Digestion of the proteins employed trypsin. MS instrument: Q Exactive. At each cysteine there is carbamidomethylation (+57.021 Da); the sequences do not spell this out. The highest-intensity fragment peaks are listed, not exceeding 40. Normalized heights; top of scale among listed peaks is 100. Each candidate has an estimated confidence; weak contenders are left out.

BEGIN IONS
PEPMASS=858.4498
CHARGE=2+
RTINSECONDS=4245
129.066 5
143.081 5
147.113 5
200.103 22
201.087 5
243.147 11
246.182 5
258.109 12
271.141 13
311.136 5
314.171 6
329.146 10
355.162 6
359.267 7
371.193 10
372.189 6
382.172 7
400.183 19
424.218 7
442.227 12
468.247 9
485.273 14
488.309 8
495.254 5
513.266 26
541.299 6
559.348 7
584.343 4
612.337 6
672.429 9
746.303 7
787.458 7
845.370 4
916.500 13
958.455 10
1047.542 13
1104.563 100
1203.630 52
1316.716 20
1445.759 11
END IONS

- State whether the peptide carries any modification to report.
  No, nothing to report.

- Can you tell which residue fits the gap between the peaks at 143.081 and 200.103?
  Gap: 57.022 | Match: glycine (G) | Residue mass: 57.021

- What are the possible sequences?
  AAGAELVGMEDLAELVK
Confidence: 0.99
Next best: none

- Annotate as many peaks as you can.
  y1 (147.113) | y2 (246.182) | y3 (359.267) | y4 (488.309) | y5 (559.348) | y6 (672.429) | y7 (787.458) | y8 (916.500) | y9 (1047.542) | y10 (1104.563) | y11 (1203.630) | y12 (1316.716) | y13 (1445.759) | b2 (143.081) | b3 (200.103) | b4 (271.141) | b5 (400.183) | b6 (513.266) | b7 (612.337) | b5-H2O (382.172) | b6-H2O (495.254) | a4 (243.147) | a5 (372.189) | a6 (485.273) | a7 (584.343) | AG internal (129.066) | AE internal (201.087) | GAE internal (258.109) | AEL internal (314.171) | AGAE internal (329.146) | GAEL internal (371.193)

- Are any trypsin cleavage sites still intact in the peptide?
  Missed cleavages: none.

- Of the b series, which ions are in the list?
  b2, b3, b4, b5, b6 and b7.